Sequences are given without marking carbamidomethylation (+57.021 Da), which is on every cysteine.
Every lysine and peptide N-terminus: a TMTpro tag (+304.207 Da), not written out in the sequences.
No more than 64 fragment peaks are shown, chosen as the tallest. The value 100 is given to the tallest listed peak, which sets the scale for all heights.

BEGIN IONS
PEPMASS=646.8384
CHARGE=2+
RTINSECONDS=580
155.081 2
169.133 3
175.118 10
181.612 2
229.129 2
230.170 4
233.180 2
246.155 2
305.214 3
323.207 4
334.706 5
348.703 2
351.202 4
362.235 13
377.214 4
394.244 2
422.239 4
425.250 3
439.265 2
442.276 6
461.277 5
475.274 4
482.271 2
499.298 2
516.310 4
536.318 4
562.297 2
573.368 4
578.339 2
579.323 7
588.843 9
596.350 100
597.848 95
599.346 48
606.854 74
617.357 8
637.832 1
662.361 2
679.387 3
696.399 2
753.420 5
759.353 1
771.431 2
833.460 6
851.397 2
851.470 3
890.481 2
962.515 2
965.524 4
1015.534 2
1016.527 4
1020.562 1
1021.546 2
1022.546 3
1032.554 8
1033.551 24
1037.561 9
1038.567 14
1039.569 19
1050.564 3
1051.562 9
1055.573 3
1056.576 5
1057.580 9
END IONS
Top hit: GPGT(ph)PGPVAR
Confidence in the match: almost certain, 99%
Modified residues: phosphorylation on T4; Calculated monoisotopic mass: 1291.6610 Da; Precursor mass error: +0.9 ppm; Explained intensity: 55%; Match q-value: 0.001; Protein match: ADP-ribosylation factor-like protein 6-interacting protein 6 (ARL6IP6, Q8N6S5); Protein positions: 16-25; Observed mass: 1291.662 Da
Peak annotations: {"175.118": "y1+", "246.155": "y2+", "442.276": "y4+", "499.298": "y5+", "596.350": "y6+", "362.235": "b1+", "516.310": "b3+", "851.397": "b6+", "229.129": "y2-NH3+", "425.250": "y4-NH3+", "482.271": "y5-NH3+", "579.323": "y6-NH3+", "679.387": "y7-H3PO4+", "759.353": "y7-H2O+", "833.460": "y9-H3PO4+", "599.346": "b4-H3PO4+", "696.399": "b5-H3PO4+", "753.420": "b6-H3PO4+", "597.848": "precursor-H3PO4++", "637.832": "precursor-H2O++", "155.081": "internal-PG", "351.202": "internal-PGPV", "422.239": "internal-PGPVA", "305.214": "cleaved tag"}

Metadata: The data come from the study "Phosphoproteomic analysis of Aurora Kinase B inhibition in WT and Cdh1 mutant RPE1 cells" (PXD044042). organism=Homo sapiens. Sample details: strain: RPE1; material: cells; tmt mix: wild type and Cdh1 mutant, barasertib and untreated. The digestion used trypsin. The spectra come from Orbitrap Eclipse, and fragmentation was by HCD.